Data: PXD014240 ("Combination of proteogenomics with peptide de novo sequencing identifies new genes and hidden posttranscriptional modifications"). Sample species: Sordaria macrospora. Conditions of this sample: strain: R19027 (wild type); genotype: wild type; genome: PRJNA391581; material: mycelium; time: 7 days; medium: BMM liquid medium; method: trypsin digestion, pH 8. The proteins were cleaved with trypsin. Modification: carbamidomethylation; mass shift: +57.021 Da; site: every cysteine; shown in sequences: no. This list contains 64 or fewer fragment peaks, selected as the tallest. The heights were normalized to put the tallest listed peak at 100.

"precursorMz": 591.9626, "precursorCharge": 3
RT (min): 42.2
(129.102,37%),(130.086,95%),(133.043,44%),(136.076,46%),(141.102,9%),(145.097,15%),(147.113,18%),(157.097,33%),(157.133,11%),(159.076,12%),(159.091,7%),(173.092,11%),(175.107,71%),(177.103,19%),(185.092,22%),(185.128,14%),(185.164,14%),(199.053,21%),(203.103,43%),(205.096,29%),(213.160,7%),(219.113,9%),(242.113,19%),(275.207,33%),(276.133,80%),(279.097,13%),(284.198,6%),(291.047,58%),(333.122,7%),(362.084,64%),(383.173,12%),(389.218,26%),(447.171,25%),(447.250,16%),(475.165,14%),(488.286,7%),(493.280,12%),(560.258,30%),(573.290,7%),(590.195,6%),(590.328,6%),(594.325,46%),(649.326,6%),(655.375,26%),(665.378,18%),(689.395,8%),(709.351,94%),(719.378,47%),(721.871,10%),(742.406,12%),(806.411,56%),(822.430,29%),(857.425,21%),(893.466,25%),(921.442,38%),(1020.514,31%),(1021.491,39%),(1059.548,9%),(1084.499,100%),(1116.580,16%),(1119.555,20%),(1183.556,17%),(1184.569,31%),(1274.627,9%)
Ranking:
#1 TTGFALVYDSPEAM[Oxidation]KK | 99%
Mods: oxidation on M14
Chemical formula: C79H124N18O26S
Monoisotopic mass: 1772.8655 Da
Precursor mass error: +0.3 ppm
Share of listed intensity explained: 46%
Protein's organism: Sordaria macrospora
Stretches of unproven order: G3-L6, P11-E12, A13-M14
Peaks accounted for: 129.102 (y1-H2O) | 130.086 (y1-NH3) | 136.076 (imm Y) | 147.113 (y1) | 175.107 (a2) | 185.092 (b2-H2O) | 203.103 (b2) | 242.113 (b3-H2O) | 275.207 (y2) | 276.133 (internal GFA) | 284.198 (internal ALV) | 389.218 (internal GFAL) | 493.280 (y4) | 655.375 (y6-CH4SO) | 719.378 (y6) | 742.406 (y7-CH4SO) | 806.411 (y7) | 921.442 (y8) | 1084.499 (y9) | 1183.556 (y10)